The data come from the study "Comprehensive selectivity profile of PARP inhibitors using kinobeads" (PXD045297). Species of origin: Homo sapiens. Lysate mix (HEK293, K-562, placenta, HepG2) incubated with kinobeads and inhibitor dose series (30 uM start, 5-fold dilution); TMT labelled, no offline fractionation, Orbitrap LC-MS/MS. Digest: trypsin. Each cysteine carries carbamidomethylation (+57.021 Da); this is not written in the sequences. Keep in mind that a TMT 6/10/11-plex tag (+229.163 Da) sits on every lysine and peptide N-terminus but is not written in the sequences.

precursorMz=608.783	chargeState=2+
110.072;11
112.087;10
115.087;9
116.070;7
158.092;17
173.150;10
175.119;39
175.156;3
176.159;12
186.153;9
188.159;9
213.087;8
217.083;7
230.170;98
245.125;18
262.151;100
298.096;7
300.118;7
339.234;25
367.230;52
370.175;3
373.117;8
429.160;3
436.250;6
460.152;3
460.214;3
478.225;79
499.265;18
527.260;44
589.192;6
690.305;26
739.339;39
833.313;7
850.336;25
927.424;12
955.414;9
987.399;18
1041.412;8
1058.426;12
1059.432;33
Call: HCPDSESR
Conf.: high
Lower-ranked matches: n/a
Chemical formula: C45[13C]4H78N15[15N]O18S | Explained intensity: 82% | Bonds covered: 5 of 7 | Organism: Homo sapiens | Residues the ladder does not order: P3-D4, S5-E6
Fragment ions: y2 (262.151); intact tag (230.170); y4 (478.225); b1 (367.230); b2 (527.260); b4 (739.339); y1 (175.119); y6 (690.305); y7 (850.336); a1 (339.234); a2 (499.265); y2-NH3 (245.125); y1-NH3 (158.092); a6 (927.424); imm(H) (110.072); imm(R-NH3) (112.087); b6 (955.414); internal PD (213.087); internal CPD (373.117); y7-NH3 (833.313); internal SE (217.083); internal PDS (300.118); internal CPDS (460.152); y4-H2O (460.214); internal PDSE (429.160); b4(2+) (370.175)